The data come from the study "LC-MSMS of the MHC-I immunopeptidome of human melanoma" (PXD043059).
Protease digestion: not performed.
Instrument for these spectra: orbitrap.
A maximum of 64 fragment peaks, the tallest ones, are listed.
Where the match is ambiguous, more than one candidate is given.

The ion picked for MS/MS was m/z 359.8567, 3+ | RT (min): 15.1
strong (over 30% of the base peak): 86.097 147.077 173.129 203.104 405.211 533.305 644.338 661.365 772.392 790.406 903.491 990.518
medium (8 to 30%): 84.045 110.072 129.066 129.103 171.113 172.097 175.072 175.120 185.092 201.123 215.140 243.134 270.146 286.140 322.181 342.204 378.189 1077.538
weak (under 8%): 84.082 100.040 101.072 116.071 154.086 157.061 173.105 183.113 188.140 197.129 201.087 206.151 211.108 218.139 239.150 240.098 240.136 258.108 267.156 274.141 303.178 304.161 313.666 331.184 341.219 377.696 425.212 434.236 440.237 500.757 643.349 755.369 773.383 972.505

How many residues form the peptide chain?
9 amino acid residues.

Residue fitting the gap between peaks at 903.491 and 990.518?
Gap of 87.027 observed, consistent with residue mass 87.032 for serine (S).

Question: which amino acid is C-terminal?
Arginine, i.e. R.

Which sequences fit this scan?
{"SSIEQKTER": "very high"}

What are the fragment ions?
{"175.12": "y(1)+", "304.16": "y(2)+", "405.21": "y(3)+", "533.31": "y(4)+", "267.16": "y(4)++", "661.37": "y(5)+", "331.18": "y(5)++", "790.41": "y(6)+", "903.49": "y(7)+", "990.52": "y(8)+", "175.07": "b(2)+", "643.35": "y(5)-H2O+", "644.34": "y(5)-NH3+", "322.18": "y(5)-H2O++", "772.39": "y(6)-H2O+", "773.38": "y(6)-NH3+", "972.51": "y(8)-H2O+", "157.06": "b(2)-H2O+", "270.15": "b(3)-H2O+", "147.08": "a(2)+", "173.13": "internal-SI-CO", "183.11": "internal-SI-H2O", "201.12": "internal-SI", "215.14": "internal-IE-CO", "240.10": "internal-EQ-H2O", "243.13": "internal-IE", "258.11": "internal-EQ", "84.05": "Imm-E-H2O", "84.08": "Imm-K-NH3", "86.10": "Imm-L/I", "101.07": "Imm-Q"}

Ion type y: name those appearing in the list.
y1, y2, y3, y4, y5, y6, y7 and y8.